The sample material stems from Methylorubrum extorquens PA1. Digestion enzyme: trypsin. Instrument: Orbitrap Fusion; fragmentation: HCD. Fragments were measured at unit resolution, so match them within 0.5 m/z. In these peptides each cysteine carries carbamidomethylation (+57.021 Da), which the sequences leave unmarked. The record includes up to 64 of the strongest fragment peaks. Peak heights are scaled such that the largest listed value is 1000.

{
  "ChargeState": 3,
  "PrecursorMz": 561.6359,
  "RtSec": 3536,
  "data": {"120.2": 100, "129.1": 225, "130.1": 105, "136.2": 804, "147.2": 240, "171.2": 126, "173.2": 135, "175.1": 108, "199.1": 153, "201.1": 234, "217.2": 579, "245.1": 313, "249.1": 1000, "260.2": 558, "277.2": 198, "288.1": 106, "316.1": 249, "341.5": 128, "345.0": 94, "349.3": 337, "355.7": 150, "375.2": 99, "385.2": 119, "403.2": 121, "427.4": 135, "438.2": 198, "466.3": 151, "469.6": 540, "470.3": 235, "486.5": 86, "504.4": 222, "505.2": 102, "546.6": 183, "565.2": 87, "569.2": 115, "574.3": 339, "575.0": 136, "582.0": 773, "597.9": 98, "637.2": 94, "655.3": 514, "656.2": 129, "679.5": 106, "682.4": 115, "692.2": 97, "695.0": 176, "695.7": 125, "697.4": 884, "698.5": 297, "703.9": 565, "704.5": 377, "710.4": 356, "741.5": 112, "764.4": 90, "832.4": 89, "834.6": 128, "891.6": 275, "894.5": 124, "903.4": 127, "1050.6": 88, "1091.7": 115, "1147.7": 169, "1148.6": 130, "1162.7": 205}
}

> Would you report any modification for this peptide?
No, nothing to report.

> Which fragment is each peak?
120.2 is immonium F; 129.1 is y1-H2O; 136.2 is immonium Y; 147.2 is y1; 249.1 is a2; 260.2 is y2; 277.2 is b2; 349.3 is y6^2; 375.2 is y3; 469.6 is y13^3; 546.6 is y10^2; 574.3 is b5-H2O; 582.0 is y11^2; 655.3 is y12^2 or b12^2; 697.4 is y6; 698.5 is y6+i; 703.9 is y13^2; 834.6 is y7; 891.6 is y8; 1091.7 is y10; 1162.7 is y11

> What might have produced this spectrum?
IYPFASIGHPPQDLK [0.99]

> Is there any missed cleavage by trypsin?
None present.